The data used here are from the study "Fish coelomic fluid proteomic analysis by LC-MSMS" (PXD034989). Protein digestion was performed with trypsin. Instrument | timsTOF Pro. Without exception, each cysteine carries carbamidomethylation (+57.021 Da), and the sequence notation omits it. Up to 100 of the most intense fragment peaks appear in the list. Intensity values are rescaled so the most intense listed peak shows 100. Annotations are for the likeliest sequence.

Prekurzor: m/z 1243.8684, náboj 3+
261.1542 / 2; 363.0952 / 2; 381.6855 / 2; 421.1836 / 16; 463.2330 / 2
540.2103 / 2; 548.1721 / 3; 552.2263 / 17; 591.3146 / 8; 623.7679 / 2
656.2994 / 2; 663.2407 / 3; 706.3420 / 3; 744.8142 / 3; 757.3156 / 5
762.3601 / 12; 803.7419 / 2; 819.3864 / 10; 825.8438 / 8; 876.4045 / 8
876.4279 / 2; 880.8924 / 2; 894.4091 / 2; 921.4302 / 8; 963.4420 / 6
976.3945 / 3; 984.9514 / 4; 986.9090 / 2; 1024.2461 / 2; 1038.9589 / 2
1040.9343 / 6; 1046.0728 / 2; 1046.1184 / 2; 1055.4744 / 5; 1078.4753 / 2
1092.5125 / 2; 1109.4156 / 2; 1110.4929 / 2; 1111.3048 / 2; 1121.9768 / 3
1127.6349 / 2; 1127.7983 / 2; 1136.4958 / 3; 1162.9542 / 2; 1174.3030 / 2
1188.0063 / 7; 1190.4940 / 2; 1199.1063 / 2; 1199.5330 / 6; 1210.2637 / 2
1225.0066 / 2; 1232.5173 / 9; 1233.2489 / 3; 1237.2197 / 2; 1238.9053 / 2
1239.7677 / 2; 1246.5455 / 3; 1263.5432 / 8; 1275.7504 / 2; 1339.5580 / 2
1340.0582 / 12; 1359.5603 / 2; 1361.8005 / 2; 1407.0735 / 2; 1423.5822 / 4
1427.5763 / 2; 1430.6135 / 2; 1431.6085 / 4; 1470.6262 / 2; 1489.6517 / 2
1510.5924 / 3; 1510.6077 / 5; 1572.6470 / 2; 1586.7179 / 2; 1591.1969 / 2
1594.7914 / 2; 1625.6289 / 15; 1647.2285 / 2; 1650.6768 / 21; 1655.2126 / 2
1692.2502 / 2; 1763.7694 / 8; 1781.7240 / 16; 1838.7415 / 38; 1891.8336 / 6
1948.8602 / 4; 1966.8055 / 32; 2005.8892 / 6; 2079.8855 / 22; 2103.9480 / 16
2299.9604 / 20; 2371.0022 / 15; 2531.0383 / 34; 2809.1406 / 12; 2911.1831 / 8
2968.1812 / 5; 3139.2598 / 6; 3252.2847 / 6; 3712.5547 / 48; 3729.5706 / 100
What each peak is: 261.1542 = y2, 363.0952 = internal-DSC, 381.6855 = y6²⁺, 421.1836 = y3, 552.2263 = y4, 591.3146 = b6, 623.7679 = y12-NH3²⁺, 706.3420 = b7, 762.3601 = y6, 819.3864 = y7, 876.4045 = y8, 921.4302 = b9, 963.4420 = y9, 1078.4753 = y10, 1121.9768 = y21²⁺, 1199.5330 = b11, 1263.5432 = y12, 1339.5580 = y25²⁺, 1359.5603 = b12, 1423.5822 = y13, 1430.6135 = b13, 1510.6077 = y14, 1625.6289 = y15, 1650.6768 = b15, 1763.7694 = b16, 1781.7240 = y17, 1838.7415 = y18, 1891.8336 = b17, 1948.8602 = b18, 1966.8055 = y19, 2005.8892 = b19, 2079.8855 = y20, 2299.9604 = y22, 2371.0022 = y23, 2531.0383 = y24, 2809.1406 = y26, 2911.1831 = b28, 2968.1812 = b29, 3139.2598 = y29, 3729.5706 = parent
First choice: VYGSAIDNTMFCAGYLQGGVDSCQGDSGGPLMCNK
Confidence: very strong, 99%
Modified residues: only the fixed ones
Elemental formula: C154H237N43O55S5
Mass error: +4.3 ppm
Share of listed intensity explained: 68%
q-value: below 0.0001
Precursor neutral mass: 3728.583 Da
Residues whose order the peaks leave open: V1-I6, N8-T9, Q24-G25, P30-L31, N34-K35